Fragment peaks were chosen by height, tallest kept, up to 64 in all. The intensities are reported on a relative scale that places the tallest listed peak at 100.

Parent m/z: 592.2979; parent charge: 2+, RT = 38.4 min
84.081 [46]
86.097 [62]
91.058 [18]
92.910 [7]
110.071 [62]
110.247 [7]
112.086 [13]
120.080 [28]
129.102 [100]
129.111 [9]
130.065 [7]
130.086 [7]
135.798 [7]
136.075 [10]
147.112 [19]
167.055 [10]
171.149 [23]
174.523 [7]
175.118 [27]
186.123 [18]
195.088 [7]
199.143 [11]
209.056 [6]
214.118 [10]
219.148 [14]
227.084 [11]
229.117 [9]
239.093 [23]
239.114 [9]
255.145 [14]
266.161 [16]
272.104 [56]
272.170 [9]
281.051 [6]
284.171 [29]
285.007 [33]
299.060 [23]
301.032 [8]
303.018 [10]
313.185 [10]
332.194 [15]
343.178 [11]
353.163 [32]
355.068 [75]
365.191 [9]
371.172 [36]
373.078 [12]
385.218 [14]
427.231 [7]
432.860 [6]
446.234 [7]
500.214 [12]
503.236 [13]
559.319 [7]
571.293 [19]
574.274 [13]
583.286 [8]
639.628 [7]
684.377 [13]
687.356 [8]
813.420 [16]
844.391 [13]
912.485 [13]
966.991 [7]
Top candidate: C(pyrocam)KVEIWTHK (75%)
Observed mass: 1182.581 Da
Peak annotations: y1 (147.112); y2 (284.171); y3 (385.218); y4 (571.293); y5 (684.377); y6 (813.420); y7 (912.485); b2 (272.104); b3 (371.172); b4 (500.214); y1-H2O (129.102); y1-NH3 (130.086); y2-H2O (266.161); b3-H2O (353.163); a3 (343.178); prec-H2O^2 (583.286); Imm-K-NH3 (84.081); Imm-L/I (86.097); Imm-H (110.071)

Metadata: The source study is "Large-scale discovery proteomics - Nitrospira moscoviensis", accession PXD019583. This one is from Nitrospira moscoviensis. The peptides result from digestion with trypsin. Instrument: Q Exactive.